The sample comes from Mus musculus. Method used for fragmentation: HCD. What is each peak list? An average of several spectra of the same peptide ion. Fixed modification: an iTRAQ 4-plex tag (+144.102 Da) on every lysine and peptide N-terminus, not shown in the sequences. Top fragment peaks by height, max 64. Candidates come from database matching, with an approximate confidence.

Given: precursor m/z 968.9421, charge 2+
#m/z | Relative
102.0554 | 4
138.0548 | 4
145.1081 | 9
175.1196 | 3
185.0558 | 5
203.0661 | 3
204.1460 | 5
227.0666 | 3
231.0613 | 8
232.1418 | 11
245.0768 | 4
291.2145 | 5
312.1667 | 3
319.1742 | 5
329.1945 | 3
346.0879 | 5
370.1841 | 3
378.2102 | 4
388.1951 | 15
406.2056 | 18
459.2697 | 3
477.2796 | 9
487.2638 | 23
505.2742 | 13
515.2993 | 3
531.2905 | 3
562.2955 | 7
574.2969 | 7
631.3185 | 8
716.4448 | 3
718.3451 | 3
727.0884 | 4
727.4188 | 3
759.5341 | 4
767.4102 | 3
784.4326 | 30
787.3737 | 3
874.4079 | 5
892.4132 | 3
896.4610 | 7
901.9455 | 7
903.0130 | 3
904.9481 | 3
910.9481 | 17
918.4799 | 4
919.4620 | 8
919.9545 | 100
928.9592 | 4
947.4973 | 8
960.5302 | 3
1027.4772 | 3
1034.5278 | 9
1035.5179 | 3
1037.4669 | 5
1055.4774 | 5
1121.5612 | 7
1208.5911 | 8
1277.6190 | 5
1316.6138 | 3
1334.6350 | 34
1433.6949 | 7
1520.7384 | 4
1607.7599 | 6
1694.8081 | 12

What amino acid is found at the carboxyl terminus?
R (arginine).

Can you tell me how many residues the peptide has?
Number of residues: 18.

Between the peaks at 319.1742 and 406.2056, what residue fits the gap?
It works out to 87.0314, which fits serine (S) (residue mass 87.0320).

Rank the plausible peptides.
1. SSSVGS(ph)SSSYPISSAGPR (0.95)

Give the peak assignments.
919.95 -> precursor-98(2+), 1334.64 -> y(14)-98, 784.43 -> y(8), 487.26 -> y(5), 406.21 -> b(3), 388.20 -> b(3)-18, 505.27 -> b(4), 232.14 -> b(1), 1034.53 -> y(10), 145.11 -> tag ion, 477.28 -> a(4), 631.32 -> b(6)-98, 947.50 -> y(9), 1208.59 -> y(12), 1121.56 -> y(11), 1433.69 -> y(15)-98, 574.30 -> y(6), 562.30 -> b(5), 1607.76 -> y(17)-98, 1277.62 -> y(13)-98, 319.17 -> b(2), 1055.48 -> b(10)-98, 204.15 -> a(1), 1520.74 -> y(16)-98, 378.21 -> a(3), 718.35 -> b(7)-98, 329.19 -> y(3), 1035.52 -> y(10) M+1, 175.12 -> y(1), 767.41 -> y(8)-17, 892.41 -> b(9)-98, 312.17 -> y(3)-17

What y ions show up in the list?
y1, y3, y5, y6, y8, y9, y10, y11 and y12.

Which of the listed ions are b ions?
b1, b2, b3, b4 and b5.

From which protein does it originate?
Plectin (Plec, Q9QXS1), residues 4391 to 4408.